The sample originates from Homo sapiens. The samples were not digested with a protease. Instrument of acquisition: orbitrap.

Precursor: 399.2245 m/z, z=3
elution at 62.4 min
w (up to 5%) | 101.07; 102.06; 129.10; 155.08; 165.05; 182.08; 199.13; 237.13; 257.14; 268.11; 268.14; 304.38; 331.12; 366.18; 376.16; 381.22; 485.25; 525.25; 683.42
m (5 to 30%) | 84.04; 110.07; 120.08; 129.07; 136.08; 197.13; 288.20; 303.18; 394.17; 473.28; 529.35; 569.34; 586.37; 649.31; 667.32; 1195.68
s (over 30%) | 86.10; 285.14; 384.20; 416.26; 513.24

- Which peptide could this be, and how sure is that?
  FHVEPGLQRL 0.99

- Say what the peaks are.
  86.10: imm L/I, 416.26: y3, 285.14: b2, 513.24: b4, 384.20: b3, 586.37: y5, 529.35: y4, 667.32: b6, 120.08: imm F, 84.04: imm E-H2O, 569.34: y5-NH3, 288.20: y2, 110.07: imm H, 649.31: b6-H2O, 102.06: imm E, 257.14: a2, 683.42: y6, 101.07: imm Q, 485.25: a4, 155.08: internal PG, 237.13: internal HV

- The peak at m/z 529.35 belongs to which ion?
  That peak, m/z 529.35, is y4: the last 4 residues (LQRL), charge 1+.